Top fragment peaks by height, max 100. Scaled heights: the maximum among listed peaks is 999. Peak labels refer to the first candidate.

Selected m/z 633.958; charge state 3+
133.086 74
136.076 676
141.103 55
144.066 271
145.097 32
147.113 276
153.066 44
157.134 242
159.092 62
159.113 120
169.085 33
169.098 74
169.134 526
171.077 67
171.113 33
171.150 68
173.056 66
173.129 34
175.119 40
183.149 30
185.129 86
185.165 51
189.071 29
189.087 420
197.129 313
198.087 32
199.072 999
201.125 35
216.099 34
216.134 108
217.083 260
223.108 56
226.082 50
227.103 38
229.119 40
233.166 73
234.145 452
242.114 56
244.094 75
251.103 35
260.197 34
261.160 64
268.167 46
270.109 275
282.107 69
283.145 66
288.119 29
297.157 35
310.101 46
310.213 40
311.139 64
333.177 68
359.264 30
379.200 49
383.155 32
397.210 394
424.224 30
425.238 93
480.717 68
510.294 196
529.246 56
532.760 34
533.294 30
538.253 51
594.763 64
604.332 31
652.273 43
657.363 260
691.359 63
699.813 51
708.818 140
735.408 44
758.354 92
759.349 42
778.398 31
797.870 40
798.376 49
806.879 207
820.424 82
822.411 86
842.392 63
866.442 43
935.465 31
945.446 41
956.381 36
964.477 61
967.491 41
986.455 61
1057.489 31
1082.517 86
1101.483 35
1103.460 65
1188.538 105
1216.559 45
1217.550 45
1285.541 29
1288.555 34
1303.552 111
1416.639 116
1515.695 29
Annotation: 136.076 immonium Y, 141.103 int. AP-28, 147.113 y1, 169.098 int. AP, 169.134 int. PV-28, 189.087 a2, 197.129 int. PV, 199.072 b2-18, 201.125 int. LD-28, 216.134 y2-18, 217.083 b2, 223.108 int. SY-28, 229.119 int. LD, 233.166 int. FI-28, 234.145 y2, 251.103 int. SY, 261.160 int. FI, 268.167 int. APV, 270.109 b3-18, 283.145 int. YF-28, 288.119 b3, 310.213 int. PVL, 311.139 int. YF, 379.200 y3-18, 397.210 y3, 424.224 int. YFI, 425.238 int. PVLD, 510.294 y4, 538.253 y14^3+, 594.763 y10^2+, 652.273 y11^2+, 657.363 y5, 699.813 y12-18^2+, 708.818 y12^2+, 758.354 y13^2+, 797.870 y14-18^2+, 798.376 y14-17^2+, 806.879 y14^2+, 820.424 y6, 842.392 y15^2+, 964.477 y8, 1101.483 y9, 1285.541 y11-18, 1303.552 y11, 1416.639 y12, 1515.695 y13
Call: DTAPVLDSDGSYFIYSK plus a sodium ion in place of a proton (+21.982 Da), site not determined
Confidence: 0.90
Competing matches: none in contention

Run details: Protein cleavage by trypsin. Instrument: Q Exactive HF (fragmentation by HCD).